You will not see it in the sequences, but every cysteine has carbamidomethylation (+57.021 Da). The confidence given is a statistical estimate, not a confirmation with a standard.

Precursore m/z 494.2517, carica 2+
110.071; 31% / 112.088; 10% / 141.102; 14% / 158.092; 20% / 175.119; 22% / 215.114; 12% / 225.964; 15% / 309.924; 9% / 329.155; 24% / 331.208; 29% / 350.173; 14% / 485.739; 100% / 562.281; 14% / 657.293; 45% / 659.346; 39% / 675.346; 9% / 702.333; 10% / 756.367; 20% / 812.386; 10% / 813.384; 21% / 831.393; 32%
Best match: RGDAQEVGR 99%
Calculated mass: 986.4894 Da; Share of listed intensity explained: 75%; Backbone bonds with an ion: 5 of 8; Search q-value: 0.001
Peak labels:
y1	175.119
y3	331.208
y6	659.346
y8	831.393
b3	329.155
b6	657.293
b7	756.367
b8	813.384
y1-NH3	158.092
y2-NH3	215.114
precursor-NH3²⁺	485.739
immonium R-NH3	112.088

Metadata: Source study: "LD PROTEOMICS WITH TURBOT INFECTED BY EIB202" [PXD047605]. Sampled organism(s): Scophthalmus maximus. The sample: material: liver lipid droplets; time: 48 hours post-injection; treatment: PBS injection (control). The digestion used trypsin. Instrument used: Q Exactive HF. Fragmentation used: HCD.